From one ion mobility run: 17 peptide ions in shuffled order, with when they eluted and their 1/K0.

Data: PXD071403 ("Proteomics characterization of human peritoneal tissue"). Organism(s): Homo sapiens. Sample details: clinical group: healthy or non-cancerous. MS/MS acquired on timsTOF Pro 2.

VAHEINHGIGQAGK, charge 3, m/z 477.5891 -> 1/K0 0.755, RT 5.5 min
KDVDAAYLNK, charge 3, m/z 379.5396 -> 1/K0 0.696, RT 8.5 min
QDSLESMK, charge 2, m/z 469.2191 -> 1/K0 0.794, RT 9.2 min
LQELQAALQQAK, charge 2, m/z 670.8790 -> 1/K0 0.958, RT 19.9 min
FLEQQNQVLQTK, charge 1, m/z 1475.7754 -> 1/K0 1.549, RT 15.9 min
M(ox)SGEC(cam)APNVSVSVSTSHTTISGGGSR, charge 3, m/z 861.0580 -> 1/K0 0.941, RT 14.6 min
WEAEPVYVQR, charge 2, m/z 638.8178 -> 1/K0 0.869, RT 17.7 min
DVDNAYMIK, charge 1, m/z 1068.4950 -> 1/K0 1.373, RT 16.3 min
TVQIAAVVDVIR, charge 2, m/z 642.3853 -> 1/K0 0.966, RT 29.9 min
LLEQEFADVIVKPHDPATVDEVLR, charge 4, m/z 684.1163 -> 1/K0 0.910, RT 31.3 min
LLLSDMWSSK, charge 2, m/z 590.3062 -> 1/K0 0.846, RT 31.0 min
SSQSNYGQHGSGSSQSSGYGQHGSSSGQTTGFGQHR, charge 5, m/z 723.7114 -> 1/K0 0.934, RT 7.1 min
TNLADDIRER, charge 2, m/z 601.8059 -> 1/K0 0.864, RT 14.8 min
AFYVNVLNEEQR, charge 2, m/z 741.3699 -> 1/K0 0.986, RT 25.4 min
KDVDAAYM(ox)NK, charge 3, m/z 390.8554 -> 1/K0 0.704, RT 5.2 min
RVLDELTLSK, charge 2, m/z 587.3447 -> 1/K0 0.870, RT 17.1 min
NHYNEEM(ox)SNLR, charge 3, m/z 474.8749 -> 1/K0 0.752, RT 6.3 min